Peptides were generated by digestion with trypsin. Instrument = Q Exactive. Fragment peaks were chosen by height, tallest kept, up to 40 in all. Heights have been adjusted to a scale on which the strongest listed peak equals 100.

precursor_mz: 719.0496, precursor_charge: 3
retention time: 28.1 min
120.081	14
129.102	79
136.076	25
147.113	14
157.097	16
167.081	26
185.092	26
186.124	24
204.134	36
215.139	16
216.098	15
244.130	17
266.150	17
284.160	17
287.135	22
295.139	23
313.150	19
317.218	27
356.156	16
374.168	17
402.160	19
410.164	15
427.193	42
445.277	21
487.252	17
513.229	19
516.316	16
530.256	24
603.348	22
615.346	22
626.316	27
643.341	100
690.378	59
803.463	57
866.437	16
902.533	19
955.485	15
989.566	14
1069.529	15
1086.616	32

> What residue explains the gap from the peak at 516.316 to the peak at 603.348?
Subtraction gives 87.032, which matches the residue mass of serine (S) (87.032).

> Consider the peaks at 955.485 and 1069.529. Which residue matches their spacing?
Gap 114.044: asparagine (N), residue mass 114.043.

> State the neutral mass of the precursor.
2154.127 Da, found by subtracting 1.00728 from the m/z and multiplying the difference by 3.

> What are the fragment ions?
y1-H2O at 129.10 | y1 at 147.11 | internal PS-CO at 157.10 | internal PS-H2O at 167.08 | internal PS at 185.09 | y2-H2O at 186.12 | y2 at 204.13 | internal TN at 216.10 | b2 at 244.13 | internal PSV-H2O at 266.15 | internal PSV at 284.16 | internal TNA at 287.14 | internal PSQ-H2O at 295.14 | internal PSQ at 313.15 | y3 at 317.22 | internal DTNA at 402.16 | internal PSQN at 427.19 | y5 at 445.28 | b5-NH3 at 513.23 | y6 at 516.32 | b5 at 530.26 | y7 at 603.35 | a6 at 615.35 | b6-NH3 at 626.32 | b6 at 643.34 | y8 at 690.38 | y9 at 803.46 | y10 at 902.53 | b9 at 955.49 | y11 at 989.57 | b10 at 1069.53 | y12 at 1086.62

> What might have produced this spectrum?
KDTNAIPSQNPSVISSAGAIGK, 0.99

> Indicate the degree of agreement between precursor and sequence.
Since the calculated m/z is 719.0500, the error works out to -0.5 ppm.

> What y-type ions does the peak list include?
y1, y2, y3, y5, y6, y7, y8, y9, y10, y11 and y12.